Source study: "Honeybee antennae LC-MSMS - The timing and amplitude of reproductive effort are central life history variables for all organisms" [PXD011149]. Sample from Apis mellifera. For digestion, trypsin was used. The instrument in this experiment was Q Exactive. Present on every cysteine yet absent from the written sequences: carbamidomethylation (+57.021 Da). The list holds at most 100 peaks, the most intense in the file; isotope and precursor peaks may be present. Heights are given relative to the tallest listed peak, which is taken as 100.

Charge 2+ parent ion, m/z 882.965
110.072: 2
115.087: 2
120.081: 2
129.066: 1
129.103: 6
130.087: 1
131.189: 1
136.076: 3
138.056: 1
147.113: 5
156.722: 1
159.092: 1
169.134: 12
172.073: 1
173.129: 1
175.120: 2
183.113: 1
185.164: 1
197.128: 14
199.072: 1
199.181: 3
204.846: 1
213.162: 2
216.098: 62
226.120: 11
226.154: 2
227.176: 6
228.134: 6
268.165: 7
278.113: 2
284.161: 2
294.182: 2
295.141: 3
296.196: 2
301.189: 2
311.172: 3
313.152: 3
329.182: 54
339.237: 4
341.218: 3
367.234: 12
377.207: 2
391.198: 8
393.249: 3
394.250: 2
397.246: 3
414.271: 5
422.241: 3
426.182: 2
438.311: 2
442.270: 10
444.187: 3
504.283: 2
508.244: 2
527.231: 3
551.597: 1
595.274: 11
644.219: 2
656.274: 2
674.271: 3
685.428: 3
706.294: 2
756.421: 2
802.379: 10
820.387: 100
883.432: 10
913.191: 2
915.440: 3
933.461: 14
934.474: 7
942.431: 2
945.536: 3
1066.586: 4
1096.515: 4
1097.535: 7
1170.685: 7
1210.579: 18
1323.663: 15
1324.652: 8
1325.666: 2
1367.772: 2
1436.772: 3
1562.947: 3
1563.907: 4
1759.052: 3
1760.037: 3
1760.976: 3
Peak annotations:
129.103,y1-18
130.087,y1-17
136.076,imm Y
147.113,y1
199.072,b2-17
199.181,internal LI-28
216.098,b2
226.120,internal PQ
227.176,internal LI
228.134,internal NL
278.113,internal NY
295.141,internal PQS-18
301.189,a3
311.172,b3-18
313.152,internal PQS
329.182,b3
341.218,internal NLI
377.207,y3
391.198,internal INY
414.271,a4
442.270,b4
504.283,internal IINY
508.244,y4
595.274,y5
802.379,y7-18
820.387,y7
933.461,y8
945.536,b8
1210.579,y10
1323.663,y11
Plausible peptides:
* TNLIINYLPQSMTEK 99%
PTMs: none; Formula: C78H129N19O25S; Calculated mass: 1763.9128 Da; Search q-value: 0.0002; Protein match: Sex-lethal homolog isoform X1 (725679, A0A7M7GT27); Protein positions: 85-99